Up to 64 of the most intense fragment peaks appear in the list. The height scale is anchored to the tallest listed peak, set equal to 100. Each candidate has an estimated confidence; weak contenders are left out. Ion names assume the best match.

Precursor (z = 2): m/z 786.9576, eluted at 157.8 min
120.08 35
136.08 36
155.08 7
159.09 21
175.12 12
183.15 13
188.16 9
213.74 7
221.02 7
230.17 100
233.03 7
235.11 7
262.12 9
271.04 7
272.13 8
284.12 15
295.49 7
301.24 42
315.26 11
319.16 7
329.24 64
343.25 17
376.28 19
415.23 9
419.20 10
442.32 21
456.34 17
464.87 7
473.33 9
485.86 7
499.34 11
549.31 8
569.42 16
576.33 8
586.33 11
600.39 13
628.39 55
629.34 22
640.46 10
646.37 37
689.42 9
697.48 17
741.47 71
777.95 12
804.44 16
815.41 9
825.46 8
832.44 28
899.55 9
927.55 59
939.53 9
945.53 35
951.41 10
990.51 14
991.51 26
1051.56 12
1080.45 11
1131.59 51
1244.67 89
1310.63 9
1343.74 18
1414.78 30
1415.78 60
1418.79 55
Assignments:
175.12 y1+ +R
549.31 y5+
646.37 y6+ +P
832.44 y7+ +W
945.53 y8+ +L
1131.59 y10+ +GE
1244.67 y11+ +L
329.24 b1+ +[TMT6plex]-V
442.32 b2+ +L
499.34 b3+ +G
628.39 b4+ +E
741.47 b5+ +L
927.55 b6+ +W
272.13 y3-NH3+
419.20 y4-NH3+
629.34 y6-NH3+
815.41 y7-NH3+
301.24 a1+
600.39 a4+
899.55 a6+
777.95 prec-H2O++
262.12 internal FGG
415.23 internal PLFG
120.08 Imm-F
159.09 Imm-W
230.17 tag ion
Peptide: [TMT6plex]-VLGELWPLFGGR, 99%
PTMs: a TMT 6/10/11-plex tag on the N-terminus; Explained intensity: 60%; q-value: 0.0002; Taxon: Felis catus; Measured neutral mass: 1571.901 Da; Residues the ladder does not order: L8-G11

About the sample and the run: The sample was obtained from Felis catus. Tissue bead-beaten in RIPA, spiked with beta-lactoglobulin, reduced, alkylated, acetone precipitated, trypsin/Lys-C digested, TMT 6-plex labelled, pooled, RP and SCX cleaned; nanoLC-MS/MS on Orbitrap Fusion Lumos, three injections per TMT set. The sample: material: kidney medulla. Cleavage enzyme: trypsin. Mass spectrometer used: Orbitrap Fusion Lumos.